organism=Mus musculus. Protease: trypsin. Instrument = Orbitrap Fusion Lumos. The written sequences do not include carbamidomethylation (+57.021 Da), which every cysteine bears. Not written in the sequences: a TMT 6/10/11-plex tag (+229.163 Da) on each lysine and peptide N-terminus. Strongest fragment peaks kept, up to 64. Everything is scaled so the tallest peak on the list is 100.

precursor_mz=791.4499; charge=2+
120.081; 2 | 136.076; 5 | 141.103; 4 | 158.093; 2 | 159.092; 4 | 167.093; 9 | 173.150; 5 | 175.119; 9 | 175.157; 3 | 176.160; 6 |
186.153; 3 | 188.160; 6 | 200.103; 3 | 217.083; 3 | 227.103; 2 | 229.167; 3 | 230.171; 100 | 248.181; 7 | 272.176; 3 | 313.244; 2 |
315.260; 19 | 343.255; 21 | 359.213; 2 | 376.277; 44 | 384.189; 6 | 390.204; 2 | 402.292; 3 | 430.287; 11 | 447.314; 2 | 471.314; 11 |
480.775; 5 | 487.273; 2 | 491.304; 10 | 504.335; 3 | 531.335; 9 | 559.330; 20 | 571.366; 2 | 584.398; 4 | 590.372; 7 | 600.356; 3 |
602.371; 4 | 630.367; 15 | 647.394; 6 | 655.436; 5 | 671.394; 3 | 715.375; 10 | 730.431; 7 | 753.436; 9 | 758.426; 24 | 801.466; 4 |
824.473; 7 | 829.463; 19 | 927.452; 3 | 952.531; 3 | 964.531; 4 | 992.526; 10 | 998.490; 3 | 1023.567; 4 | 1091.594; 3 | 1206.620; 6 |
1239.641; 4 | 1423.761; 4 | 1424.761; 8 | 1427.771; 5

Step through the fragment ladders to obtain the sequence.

The precursor at m/z 791.4499, charge 2+, has a neutral mass of 1580.885 Da.

y series, read from the C-terminus, starting from water plus a proton (19.018):
y1 376.277: +357.259 = K(+229.16)
y2 491.304: +115.027 = D
y3 590.372: +99.068 = V
y4 753.436: +163.064 = Y
y5 824.473: +71.037 = A
y6 952.531: +128.058 = Q
y7 1023.567: +71.036 = A
y9 1239.641: +216.074 = a gap (could be D + T, or E + S, in either order)
Delta mass, final y ion to intact peptide (MH+): 342.25 = L/I with the terminal +229.16

Here is the b series, read from the N-terminus and starting from a proton (1.007):
b1 343.255: +342.248 = L/I with the terminal +229.16
b2 430.287: +87.032 = S
b3 559.330: +129.043 = E
b4 630.367: +71.037 = A
b5 758.426: +128.059 = Q
b6 829.463: +71.037 = A
b7 992.526: +163.063 = Y
b8 1091.594: +99.068 = V
b9 1206.620: +115.026 = D
MH+ minus water minus the last b ion: 357.26 = K(+229.16)

The peptide matched here is LSEAQAYVDK; its mass is calculated as 1580.882 Da. Note that the steps do not separate L from I.

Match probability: 99%
What each peak is: tag ion at 230.171; y1 at 376.277; b5 at 758.426; b1 at 343.255; b3 at 559.330; a1 at 315.260; b6 at 829.463; b4 at 630.367; b2 at 430.287; y2 at 491.304; b7 at 992.526; y4 at 753.436; a3 at 531.335; y5 at 824.473; y3 at 590.372; a5 at 730.431; b9 at 1206.620; Imm-Y at 136.076; a7 at 964.531; y9 at 1239.641; a6 at 801.466; y7 at 1023.567; a4 at 602.371; internal-SE at 217.083; internal-AQ at 200.103; y6 at 952.531; b8 at 1091.594; a2 at 402.292